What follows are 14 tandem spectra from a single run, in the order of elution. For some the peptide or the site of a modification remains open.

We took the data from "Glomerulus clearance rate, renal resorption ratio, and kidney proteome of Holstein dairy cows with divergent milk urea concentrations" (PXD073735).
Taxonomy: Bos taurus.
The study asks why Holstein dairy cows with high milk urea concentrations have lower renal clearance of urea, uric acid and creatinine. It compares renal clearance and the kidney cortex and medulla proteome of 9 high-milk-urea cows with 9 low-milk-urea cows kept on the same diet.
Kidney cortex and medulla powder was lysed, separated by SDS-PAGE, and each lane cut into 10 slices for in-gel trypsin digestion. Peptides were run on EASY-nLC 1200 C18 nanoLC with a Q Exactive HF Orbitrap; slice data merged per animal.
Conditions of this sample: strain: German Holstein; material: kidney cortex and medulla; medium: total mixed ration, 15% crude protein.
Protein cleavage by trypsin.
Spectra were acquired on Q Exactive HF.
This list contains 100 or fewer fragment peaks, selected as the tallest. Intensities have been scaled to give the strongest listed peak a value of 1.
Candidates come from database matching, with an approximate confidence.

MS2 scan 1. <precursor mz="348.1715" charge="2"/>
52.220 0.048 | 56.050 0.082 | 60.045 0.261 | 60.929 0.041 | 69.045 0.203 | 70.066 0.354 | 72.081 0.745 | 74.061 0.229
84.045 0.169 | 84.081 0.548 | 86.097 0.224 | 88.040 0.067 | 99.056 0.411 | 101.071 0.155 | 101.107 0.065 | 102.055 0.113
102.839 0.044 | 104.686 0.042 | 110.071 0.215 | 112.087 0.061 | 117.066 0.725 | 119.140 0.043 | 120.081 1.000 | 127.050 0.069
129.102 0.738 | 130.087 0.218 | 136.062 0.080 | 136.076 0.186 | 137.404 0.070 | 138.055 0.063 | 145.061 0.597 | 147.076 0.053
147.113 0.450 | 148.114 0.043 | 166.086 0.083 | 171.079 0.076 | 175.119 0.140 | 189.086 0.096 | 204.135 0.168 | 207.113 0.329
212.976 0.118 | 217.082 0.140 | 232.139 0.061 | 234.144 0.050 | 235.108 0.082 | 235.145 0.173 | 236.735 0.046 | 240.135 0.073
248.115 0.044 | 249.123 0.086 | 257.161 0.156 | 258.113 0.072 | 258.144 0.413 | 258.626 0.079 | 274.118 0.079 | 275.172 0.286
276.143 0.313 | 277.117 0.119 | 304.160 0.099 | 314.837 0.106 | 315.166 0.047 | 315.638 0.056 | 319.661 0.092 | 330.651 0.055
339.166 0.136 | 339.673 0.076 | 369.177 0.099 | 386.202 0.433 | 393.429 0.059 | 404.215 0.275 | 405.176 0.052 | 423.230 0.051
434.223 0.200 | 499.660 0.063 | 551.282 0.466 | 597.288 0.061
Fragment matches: -
Candidate: none found

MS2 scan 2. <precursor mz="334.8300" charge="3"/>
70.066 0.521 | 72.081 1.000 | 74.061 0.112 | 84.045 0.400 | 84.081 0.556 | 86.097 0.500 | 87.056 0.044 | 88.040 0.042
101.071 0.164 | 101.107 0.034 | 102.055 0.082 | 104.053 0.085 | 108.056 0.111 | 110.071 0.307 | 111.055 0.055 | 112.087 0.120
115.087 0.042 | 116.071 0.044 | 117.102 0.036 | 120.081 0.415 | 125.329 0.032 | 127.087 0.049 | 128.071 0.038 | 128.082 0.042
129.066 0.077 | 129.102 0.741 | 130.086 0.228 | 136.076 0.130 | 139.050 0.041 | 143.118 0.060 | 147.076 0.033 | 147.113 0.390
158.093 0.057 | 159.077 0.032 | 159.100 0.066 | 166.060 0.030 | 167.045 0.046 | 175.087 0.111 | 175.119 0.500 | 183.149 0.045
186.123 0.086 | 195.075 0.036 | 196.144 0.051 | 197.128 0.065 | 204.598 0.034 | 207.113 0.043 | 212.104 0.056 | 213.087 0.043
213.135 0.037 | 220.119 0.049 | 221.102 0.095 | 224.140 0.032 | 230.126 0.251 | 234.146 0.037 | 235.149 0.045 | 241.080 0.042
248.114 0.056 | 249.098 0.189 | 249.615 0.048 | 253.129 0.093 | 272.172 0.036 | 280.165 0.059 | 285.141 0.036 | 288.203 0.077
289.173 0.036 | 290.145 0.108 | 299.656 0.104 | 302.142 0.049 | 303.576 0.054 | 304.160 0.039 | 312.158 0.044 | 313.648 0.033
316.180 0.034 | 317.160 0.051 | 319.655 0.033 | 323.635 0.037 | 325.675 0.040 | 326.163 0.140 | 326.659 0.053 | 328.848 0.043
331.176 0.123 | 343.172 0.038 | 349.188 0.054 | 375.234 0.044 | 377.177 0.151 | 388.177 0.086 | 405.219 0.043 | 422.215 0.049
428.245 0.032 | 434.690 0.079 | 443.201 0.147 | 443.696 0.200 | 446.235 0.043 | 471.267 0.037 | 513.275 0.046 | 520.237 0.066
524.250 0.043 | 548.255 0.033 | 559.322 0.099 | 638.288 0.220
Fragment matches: 175.119 y1 +R | 290.145 y2 +D | 377.177 y3 +S | 524.250 y4 +F | 638.288 y6 +GG | 388.177 y7(2+) +H | 422.215 b4 | 158.093 y1-NH3 | 443.201 y8-H2O(2+) | 443.696 y8-NH3(2+) | 72.081 V immonium | 84.045 Q-NH3 immonium | 88.040 D immonium | 101.071 Q immonium | 110.071 H immonium | 112.087 R-NH3 immonium | 120.081 F immonium
Candidate: VQHGGFSDR (95%)
PTMs: none; Molecular formula: C42H63N15O14; Theoretical neutral mass: 1001.4679 Da; Precursor mass error: +0.3 ppm; Matched intensity: 35%; Cleavages seen: 7 of 8

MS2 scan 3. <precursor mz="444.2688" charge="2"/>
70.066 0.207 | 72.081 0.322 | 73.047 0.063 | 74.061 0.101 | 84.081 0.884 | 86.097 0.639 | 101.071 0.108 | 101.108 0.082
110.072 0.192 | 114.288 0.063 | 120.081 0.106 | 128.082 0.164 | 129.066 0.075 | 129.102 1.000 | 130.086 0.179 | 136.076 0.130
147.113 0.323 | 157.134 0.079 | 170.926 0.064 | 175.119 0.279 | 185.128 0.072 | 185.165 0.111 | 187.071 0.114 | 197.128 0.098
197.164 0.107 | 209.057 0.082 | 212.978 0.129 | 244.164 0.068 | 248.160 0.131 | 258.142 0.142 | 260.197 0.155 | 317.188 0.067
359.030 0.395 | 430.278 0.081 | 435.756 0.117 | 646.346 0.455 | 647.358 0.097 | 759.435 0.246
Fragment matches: 175.119 y1 +R | 317.188 y3 +AA | 430.278 y4 +L | 646.346 y6 +SE | 759.435 y7 +L | 101.108 a1 | 435.756 prec-NH3(2+) | 84.081 K-NH3 immonium | 86.097 L/I immonium
Candidate: KLSELAAR (80%); alternatively KLKEVDR (10%)

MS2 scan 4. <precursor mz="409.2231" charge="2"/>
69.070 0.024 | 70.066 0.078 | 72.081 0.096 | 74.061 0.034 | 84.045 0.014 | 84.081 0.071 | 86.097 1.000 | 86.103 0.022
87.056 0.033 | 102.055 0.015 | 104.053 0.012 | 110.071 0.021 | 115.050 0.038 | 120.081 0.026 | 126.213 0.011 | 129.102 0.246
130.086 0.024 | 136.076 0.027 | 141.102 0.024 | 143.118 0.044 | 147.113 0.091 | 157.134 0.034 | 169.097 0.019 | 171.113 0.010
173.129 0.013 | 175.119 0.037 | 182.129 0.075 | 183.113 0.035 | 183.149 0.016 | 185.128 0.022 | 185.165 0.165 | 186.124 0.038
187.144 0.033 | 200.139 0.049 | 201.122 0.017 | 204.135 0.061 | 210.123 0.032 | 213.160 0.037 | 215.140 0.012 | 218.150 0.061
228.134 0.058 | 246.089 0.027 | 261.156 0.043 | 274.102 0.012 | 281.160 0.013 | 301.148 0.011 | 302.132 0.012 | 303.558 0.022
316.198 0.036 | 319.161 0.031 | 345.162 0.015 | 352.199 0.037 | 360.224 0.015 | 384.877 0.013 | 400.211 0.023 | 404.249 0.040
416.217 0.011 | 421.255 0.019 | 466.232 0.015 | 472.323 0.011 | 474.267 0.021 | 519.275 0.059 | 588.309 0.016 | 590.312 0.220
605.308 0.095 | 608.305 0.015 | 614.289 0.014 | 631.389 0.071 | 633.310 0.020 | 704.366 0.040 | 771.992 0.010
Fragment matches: 147.113 y1 +K | 218.150 y2 +A | 404.249 y4 +SV | 519.275 y5 +D | 590.312 y6 +A | 352.199 y7(2+) +I | 115.050 b2 +GG | 228.134 b3 +I | 129.102 y1-H2O | 130.086 y1-NH3 | 201.122 y2-NH3 | 210.123 b3-H2O | 281.160 b4-H2O | 87.056 a2 | 200.139 a3 | 143.118 internal-GI-CO | 157.134 internal-IA-CO | 171.113 internal-GI | 185.128 internal-IA | 274.102 internal-ADS | 302.132 internal-DSV | 72.081 V immonium | 84.081 K-NH3 immonium | 86.097 L/I immonium
Candidate: GGIADSVAK (90%)
PTMs: none; Molecular formula: C34H60N10O13; Theoretical neutral mass: 816.4341 Da; Precursor mass error: -3.0 ppm; Matched intensity: 62%; Cleavages seen: 6 of 8

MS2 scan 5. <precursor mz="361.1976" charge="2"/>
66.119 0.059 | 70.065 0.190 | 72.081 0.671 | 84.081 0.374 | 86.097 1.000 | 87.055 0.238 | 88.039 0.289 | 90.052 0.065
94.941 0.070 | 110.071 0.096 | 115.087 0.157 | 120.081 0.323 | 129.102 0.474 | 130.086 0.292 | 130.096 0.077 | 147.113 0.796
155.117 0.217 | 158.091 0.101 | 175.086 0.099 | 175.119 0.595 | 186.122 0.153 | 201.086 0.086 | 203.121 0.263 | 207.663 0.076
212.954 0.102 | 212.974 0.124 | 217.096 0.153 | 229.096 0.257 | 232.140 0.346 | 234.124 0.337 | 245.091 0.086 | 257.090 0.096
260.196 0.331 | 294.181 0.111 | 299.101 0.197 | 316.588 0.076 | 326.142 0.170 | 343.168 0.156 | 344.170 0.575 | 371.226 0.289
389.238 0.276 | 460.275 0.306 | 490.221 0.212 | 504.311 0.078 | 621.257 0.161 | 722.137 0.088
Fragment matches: -
Candidate: not identified

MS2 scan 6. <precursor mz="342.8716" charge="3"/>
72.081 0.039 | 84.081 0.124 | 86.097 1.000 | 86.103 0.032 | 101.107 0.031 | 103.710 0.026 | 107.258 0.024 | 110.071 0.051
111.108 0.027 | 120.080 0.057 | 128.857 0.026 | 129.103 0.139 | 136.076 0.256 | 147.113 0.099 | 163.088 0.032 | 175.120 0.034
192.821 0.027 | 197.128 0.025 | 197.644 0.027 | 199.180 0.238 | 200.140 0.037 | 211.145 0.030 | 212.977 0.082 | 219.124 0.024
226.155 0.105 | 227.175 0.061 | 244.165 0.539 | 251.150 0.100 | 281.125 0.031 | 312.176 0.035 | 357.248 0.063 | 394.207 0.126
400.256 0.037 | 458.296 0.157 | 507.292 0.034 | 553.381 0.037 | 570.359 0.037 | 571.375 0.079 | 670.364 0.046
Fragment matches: 147.113 y1 +K | 244.165 y2 +P | 357.248 y3 +I | 312.176 y5(2+) +HE | 129.103 b2(2+) +KK | 670.364 b5 +FHE | 226.155 y2-H2O | 101.107 a1 | 211.145 internal-IP | 84.081 K-NH3 immonium | 86.097 L/I immonium | 110.071 H immonium | 120.080 F immonium
Candidate: KKFHEIPK (55%)

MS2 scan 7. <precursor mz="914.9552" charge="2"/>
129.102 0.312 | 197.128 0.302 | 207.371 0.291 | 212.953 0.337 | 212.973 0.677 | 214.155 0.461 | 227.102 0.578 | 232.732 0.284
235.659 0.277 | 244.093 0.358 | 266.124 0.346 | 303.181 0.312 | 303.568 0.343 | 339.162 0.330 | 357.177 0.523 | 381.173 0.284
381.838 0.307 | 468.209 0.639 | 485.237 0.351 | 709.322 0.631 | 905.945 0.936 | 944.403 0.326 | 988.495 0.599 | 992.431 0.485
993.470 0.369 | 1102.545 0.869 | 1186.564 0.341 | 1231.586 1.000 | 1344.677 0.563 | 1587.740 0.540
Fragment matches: 988.495 y9 | 1102.545 y10 +N | 1231.586 y11 +E | 1344.677 y12 +L | 1587.740 y14 +NE | 485.237 b4 | 339.162 b3-NH3 | 468.209 b4-NH3 | 214.155 a2 | 905.945 prec-H2O(2+) | 244.093 internal-NE | 357.177 internal-INE
Candidate: QINELENGGEILNETR (90%)
PTMs: none; Molecular formula: C75H125N23O30; Theoretical neutral mass: 1827.8963 Da; Precursor mass error: -0.2 ppm; Matched intensity: 51%; Cleavages seen: 5 of 15

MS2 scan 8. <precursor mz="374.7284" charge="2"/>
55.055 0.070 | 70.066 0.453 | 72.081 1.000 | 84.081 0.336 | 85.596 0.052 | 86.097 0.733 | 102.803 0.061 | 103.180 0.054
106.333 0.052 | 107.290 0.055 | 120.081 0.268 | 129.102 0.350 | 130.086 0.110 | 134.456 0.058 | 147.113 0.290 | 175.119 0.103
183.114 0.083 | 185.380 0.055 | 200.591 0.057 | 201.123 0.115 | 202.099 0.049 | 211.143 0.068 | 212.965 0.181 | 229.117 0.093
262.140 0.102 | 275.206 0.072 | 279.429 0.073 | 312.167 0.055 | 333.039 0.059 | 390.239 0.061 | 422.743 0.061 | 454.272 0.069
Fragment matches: -
Candidate: no reliable match

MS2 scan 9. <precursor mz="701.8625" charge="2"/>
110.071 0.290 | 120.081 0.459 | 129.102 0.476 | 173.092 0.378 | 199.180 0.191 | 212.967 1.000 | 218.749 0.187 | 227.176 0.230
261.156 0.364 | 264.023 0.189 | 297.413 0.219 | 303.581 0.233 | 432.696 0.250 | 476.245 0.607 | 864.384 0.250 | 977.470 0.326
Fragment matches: 261.156 y2 +NK | 129.102 y1-H2O
Candidate: KESPLNDTKENK (60%)

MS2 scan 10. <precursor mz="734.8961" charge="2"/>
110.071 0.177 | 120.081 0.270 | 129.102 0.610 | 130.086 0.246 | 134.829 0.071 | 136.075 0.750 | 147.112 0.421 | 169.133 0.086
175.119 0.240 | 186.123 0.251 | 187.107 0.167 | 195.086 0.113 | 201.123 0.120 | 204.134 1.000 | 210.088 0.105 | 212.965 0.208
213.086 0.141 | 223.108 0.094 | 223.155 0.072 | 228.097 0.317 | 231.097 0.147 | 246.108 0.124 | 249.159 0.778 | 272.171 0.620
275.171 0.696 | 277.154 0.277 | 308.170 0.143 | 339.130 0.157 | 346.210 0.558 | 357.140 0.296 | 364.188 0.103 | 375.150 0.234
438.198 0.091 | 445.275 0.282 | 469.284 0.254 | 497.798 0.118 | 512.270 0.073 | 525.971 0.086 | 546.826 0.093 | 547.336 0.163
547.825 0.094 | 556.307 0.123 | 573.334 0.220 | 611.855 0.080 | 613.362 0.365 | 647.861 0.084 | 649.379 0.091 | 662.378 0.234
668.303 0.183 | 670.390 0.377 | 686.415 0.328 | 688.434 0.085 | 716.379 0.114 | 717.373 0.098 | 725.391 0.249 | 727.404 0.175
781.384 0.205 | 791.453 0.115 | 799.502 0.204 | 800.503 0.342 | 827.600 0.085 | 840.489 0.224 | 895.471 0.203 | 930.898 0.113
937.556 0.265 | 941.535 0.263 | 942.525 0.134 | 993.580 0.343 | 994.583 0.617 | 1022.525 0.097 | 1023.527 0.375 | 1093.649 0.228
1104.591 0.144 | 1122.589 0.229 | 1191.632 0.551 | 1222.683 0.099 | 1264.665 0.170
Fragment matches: -
Candidate: unknown
Some peaks fit a peptide that may have been co-isolated: YLSYTLNPDLIR (2+), giving 175.119 y1 | 277.154 b2 | 364.188 b3 | 613.362 y5 | 727.404 y6 | 840.489 y7 | 941.535 y8 | 1191.632 y10

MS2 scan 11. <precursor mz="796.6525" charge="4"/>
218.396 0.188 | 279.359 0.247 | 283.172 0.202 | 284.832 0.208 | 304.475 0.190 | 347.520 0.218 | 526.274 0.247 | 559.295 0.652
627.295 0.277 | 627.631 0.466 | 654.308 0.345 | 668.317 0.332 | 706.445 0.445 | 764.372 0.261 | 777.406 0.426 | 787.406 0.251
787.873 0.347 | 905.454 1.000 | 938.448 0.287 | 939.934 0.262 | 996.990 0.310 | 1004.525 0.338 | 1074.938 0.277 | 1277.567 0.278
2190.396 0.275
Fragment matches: -
Candidate: unknown

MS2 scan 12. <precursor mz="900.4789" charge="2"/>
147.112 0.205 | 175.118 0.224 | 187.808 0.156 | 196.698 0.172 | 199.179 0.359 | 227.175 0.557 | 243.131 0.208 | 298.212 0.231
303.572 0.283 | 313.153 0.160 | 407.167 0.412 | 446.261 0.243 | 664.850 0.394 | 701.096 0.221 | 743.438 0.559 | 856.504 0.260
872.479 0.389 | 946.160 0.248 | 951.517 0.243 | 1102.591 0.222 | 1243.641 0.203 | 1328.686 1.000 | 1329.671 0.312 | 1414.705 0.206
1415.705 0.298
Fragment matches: 175.118 y1 +R | 743.438 y7 | 1102.591 y10 +MDL | 1328.686 y12 +PE | 664.850 y12(2+) | 1415.705 y13 +S | 227.175 b2 +II | 298.212 b3 +A | 199.179 a2
Candidate: IIASSPEMDLPTVSALR (90%)
PTMs: none; Molecular formula: C78H134N20O26S; Theoretical neutral mass: 1798.9499 Da; Precursor mass error: -3.7 ppm; Matched intensity: 49%; Cleavages seen: 7 of 16

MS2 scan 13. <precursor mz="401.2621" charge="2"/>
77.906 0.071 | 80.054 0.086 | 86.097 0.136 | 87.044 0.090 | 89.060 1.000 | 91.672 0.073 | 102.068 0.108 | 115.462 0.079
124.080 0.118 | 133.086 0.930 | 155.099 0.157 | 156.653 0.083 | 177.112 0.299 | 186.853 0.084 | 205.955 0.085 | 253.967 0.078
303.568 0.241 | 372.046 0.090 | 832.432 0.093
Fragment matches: -
Candidate: no reliable match

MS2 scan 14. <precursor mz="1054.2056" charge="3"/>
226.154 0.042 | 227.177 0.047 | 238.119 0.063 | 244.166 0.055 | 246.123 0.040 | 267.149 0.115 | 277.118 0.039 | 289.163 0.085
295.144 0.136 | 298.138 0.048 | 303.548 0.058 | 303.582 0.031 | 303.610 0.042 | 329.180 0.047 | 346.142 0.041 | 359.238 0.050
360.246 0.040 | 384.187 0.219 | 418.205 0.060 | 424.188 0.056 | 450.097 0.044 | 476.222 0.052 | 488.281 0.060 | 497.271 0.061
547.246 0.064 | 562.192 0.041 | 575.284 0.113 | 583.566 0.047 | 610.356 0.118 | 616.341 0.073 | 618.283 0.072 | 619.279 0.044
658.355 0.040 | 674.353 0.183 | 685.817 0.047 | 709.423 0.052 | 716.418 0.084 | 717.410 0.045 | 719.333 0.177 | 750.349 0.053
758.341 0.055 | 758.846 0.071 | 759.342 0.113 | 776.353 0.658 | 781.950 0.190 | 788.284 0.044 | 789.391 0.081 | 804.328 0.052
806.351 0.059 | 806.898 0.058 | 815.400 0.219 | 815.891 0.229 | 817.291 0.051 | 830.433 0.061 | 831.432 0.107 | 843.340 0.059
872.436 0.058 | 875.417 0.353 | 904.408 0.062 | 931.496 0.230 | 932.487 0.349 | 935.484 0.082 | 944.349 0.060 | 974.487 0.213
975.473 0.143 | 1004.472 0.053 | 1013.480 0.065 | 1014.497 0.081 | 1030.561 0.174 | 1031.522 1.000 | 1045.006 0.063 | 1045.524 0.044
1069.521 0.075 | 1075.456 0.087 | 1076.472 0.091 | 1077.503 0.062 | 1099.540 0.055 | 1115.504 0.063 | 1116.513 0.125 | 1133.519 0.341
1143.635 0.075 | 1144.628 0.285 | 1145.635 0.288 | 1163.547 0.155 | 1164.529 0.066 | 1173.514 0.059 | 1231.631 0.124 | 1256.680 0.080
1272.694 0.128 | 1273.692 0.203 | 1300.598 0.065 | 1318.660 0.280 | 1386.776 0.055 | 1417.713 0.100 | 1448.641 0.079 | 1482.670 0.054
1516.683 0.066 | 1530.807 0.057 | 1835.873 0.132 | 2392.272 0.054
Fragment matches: -
Candidate: no reliable match